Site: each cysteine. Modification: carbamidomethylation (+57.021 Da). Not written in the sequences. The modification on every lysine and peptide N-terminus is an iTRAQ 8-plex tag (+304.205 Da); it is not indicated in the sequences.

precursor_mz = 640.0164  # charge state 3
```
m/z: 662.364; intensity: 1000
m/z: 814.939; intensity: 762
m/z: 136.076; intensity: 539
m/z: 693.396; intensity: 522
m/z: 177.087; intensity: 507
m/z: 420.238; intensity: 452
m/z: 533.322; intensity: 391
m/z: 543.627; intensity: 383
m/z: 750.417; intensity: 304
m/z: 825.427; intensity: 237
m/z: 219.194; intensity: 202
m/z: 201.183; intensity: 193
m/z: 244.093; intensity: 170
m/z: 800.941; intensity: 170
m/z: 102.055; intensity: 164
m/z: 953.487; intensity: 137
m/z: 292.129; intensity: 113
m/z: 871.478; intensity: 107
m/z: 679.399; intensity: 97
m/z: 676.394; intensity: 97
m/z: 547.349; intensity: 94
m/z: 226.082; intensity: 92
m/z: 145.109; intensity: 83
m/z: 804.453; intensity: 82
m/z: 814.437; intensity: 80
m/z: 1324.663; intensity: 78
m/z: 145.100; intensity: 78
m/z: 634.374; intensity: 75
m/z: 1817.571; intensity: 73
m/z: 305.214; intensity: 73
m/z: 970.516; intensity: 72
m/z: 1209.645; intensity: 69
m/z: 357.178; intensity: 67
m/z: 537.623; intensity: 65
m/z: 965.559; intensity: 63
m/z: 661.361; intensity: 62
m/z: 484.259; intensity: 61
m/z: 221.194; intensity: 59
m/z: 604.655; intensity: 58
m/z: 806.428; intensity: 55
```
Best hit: DIEYQKNEISA 99%
Chemical formula: C70[13C]14H136N20[15N]2O28; Precursor error: -1.6 ppm; Explained intensity: 76%; Bonds covered: 9 of 10; Neutral mass: 1917.027 Da
Fragment annotation:
102.055 Imm-E
136.076 Imm-Y
177.087 y2
226.082 int(NE-H2O)
244.093 int(NE)
292.129 int(YQ)
305.214 tag ion
357.178 int(NEI)
420.238 b1
533.322 b2
547.349 int(KN)
634.374 a3
662.364 b3
676.394 int(KNE)
693.396 b6(2+)
750.417 b7(2+)
804.453 int(QKNE)
806.428 b8-NH3(2+)
814.939 b8(2+)
825.427 b4
871.478 b9(2+)
953.487 b5
965.559 y6

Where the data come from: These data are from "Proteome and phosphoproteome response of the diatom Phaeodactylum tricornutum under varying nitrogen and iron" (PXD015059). Species of origin: Phaeodactylum tricornutum. Conditions of this sample: material: cells; fraction: fraction 4. Run on LTQ Orbitrap Velos.